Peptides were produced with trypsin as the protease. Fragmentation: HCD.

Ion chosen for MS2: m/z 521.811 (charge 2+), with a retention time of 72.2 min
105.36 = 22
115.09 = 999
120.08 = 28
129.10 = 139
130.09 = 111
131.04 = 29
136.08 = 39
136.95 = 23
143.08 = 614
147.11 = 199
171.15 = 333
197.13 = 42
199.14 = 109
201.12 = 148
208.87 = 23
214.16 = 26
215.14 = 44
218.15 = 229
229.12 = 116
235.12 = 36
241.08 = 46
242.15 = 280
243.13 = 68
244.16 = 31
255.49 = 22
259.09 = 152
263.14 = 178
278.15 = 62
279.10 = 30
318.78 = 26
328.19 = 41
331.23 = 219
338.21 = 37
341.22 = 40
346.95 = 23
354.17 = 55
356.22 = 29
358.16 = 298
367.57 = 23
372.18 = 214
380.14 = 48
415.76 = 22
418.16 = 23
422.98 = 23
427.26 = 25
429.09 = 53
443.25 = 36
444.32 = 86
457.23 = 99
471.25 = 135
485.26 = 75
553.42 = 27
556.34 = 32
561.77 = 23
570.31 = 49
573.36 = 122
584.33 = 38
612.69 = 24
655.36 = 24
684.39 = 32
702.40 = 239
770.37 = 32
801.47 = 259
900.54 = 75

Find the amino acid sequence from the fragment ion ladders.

At charge 2+, a precursor m/z of 521.811 gives a neutral mass of 1041.607 Da.

y series | from C-terminus | start H2O + H+ (19.018):
y1 147.11: +128.09 = K
y2 218.15: +71.04 = A
y3 331.23: +113.08 = L/I
y4 444.32: +113.09 = L/I
y5 573.36: +129.04 = E
y6 702.40: +129.04 = E
y7 801.47: +99.07 = V
y8 900.54: +99.07 = V
Step from the final y ion to the whole peptide (MH+): 142.07 = a mass that would fit A + A

b ladder, starting at 1.007 for a proton, read from the N-terminus:
b? 143.08: +142.07 = a mass that would fit A + A
b? 242.15: +99.07 = V
b? 341.22: +99.07 = V

Combined: [142.07]VVEELLAK. These steps give only the mass of each gap. L is written for L/I.

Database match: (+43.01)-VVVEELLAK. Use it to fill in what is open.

142.07 Da is (+43.01)-V, whose residues add up to 142.074.
Peptide mass: 1041.607 Da (calculated).

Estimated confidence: high, 99%
Peak labels: 115.09 [a1]; 129.10 [y1-H2O]; 130.09 [y1-NH3]; 143.08 [b1]; 147.11 [y1]; 171.15 [internal VV-CO]; 199.14 [internal VV]; 201.12 [y2-NH3]; 214.16 [a2]; 215.14 [internal EL-CO]; 218.15 [y2]; 229.12 [internal VE]; 241.08 [internal EE-H2O]; 242.15 [b2]; 243.13 [internal EL]; 259.09 [internal EE]; 328.19 [internal VVE]; 331.23 [y3]; 338.21 [internal ELL-H2O]; 341.22 [b3]; 354.17 [internal EEL-H2O]; 356.22 [internal ELL]; 358.16 [internal VEE]; 372.18 [internal EEL]; 427.26 [internal ELLA]; 444.32 [y4]; 457.23 [internal VVEE]; 471.25 [internal VEEL]; 485.26 [internal EELL]; 556.34 [y5-NH3]; 573.36 [y5]; 684.39 [y6-H2O]; 702.40 [y6]; 801.47 [y7]; 900.54 [y8]